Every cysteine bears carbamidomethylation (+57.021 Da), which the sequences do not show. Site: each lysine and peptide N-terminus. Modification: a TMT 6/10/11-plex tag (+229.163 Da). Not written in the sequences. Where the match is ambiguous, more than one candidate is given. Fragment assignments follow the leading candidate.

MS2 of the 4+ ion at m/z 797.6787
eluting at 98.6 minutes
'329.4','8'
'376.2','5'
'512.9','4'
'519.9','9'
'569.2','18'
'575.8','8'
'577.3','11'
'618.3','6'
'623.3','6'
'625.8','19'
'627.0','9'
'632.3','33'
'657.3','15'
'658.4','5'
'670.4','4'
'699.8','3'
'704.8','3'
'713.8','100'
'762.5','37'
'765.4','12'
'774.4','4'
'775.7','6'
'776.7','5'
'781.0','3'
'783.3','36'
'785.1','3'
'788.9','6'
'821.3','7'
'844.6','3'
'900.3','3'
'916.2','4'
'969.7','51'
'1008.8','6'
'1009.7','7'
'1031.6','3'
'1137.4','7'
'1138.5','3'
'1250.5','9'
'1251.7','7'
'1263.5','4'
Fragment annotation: y(1) +K 376.2 | y(4) +PAL 657.3 | y(4)(2+) 329.4 | y(8)(2+) 519.9 | y(9)(2+) +D 577.3 | y(11)(2+) +SV 670.4 | y(17)(2+) 969.7 | b(8) 1137.4 | b(8)(2+) 569.2 | b(9) +L 1250.5 | b(9)(2+) 625.8 | y(4) iso1 658.4 | b(8) iso1 1138.5
Best candidate: TEFTQGMILPTVN(deam)GESVDPVGQPALK (85%); else something unlisted (15%)
Modifications: deamidation on N13 | Elemental formula: C136[13C]8H233N31[15N]2O45S | Calculated mass: 3186.6888 Da | Precursor error: -1.0 ppm | Explained intensity: 33% | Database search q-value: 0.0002 | Taxon: Mus musculus | Precursor neutral mass: 3186.686 Da | Order taken from the database: T1-I8, P10-E15, S16-V17, P19-Q22, P23-L25

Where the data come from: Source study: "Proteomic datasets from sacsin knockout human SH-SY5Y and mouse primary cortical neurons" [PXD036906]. The sample is from Mus musculus. Digest: trypsin. Fragmentation | CID. MS2 resolution: low (0.5 m/z tolerance).